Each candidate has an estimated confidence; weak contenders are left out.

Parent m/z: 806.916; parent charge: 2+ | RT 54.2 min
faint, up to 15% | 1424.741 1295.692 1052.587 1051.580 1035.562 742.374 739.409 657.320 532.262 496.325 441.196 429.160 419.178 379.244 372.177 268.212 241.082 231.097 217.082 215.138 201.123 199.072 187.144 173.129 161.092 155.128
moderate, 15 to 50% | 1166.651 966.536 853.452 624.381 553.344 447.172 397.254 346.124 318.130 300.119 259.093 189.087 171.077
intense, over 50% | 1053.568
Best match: TSEEISLNDAGVELK(+8.01)
ID confidence: very strong, 99%
Modifications: a heavy SILAC label on K15; Cleavages seen: 13 of 14; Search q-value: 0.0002; Organism: Homo sapiens; Precursor neutral mass: 1611.817 Da
Peak annotations: y10 1053.568; b4 447.172; b3-18 300.119; y8 853.452; y11 1166.651; internal-EE 259.093; y9 966.536; b2 189.087; b2-18 171.077; y6 624.381; b3 318.130; y5 553.344; y3 397.254; internal-SEE 346.124; y7 739.409; a2 161.092; y12 1295.692; b4-18 429.160; y3-18 379.244; internal-SE 217.082; y2 268.212; y1 155.128; a4 419.178; internal-EE-18 241.082; y13 1424.741; internal-EE-28 231.097; internal-IS 201.123; internal-SE-18 199.072; y10-18 1035.562; y4 496.325; internal-EEI 372.177; internal-IS-28 173.129

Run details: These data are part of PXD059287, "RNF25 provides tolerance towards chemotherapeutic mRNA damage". Sampled organism(s): Homo sapiens. The sample: strain: HAP1; material: cells; dose: 5 µM; time: 4 hours; extract: diGly (ubiquitin remnant) peptide enrichment. Cleaved with trypsin. Instrument: Q Exactive Plus, HCD.